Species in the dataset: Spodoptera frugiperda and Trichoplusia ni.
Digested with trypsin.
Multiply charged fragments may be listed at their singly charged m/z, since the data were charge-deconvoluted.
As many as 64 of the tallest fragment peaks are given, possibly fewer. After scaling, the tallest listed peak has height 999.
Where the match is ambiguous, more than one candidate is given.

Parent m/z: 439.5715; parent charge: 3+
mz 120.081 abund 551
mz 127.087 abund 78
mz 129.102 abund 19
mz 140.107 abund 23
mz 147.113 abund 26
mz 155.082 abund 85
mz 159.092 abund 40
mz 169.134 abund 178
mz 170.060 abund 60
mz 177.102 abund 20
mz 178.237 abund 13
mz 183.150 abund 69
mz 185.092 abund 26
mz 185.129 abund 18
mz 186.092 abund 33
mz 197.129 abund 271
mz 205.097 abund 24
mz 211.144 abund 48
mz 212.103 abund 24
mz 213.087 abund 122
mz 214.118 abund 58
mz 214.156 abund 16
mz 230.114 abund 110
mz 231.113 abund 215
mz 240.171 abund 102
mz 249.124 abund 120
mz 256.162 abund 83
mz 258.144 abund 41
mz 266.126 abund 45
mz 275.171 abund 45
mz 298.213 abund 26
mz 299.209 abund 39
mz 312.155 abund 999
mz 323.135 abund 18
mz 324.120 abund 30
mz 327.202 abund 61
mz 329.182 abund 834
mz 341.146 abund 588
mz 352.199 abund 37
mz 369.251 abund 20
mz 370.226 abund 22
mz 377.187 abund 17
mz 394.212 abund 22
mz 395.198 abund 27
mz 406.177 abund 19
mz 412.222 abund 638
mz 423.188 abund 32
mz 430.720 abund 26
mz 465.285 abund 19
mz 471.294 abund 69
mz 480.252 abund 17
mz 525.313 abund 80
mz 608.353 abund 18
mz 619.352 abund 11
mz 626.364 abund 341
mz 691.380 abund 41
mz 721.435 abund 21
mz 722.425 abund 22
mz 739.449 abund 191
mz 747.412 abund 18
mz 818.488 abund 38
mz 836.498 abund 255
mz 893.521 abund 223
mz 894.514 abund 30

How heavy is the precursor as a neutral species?
1315.693 Da; that is (m/z − 1.00728) times 3.

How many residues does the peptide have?
Its length is 11 residues.

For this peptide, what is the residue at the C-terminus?
K, lysine.

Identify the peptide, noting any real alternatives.
1. EFFGPLTLHQK [99%]

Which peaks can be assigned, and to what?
{"immonium F": 120.081, "y5": 626.364, "y7": 836.498, "y8": 893.521, "y6": 739.449, "a2": 249.124, "y4": 525.313, "y2": 275.171, "y2-17": 258.144, "y7-18": 818.488, "internal-TLH": 352.199, "y1": 147.113, "y6-17": 722.425, "y6^2": 370.226, "y6-18": 721.435, "y1-18": 129.102, "b3-18": 406.177, "internal-LTLH": 465.285, "y5-18": 608.353}

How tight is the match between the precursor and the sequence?
From the calculated m/z, 439.5714, an error of +0.2 ppm follows.

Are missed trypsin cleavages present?
It has none.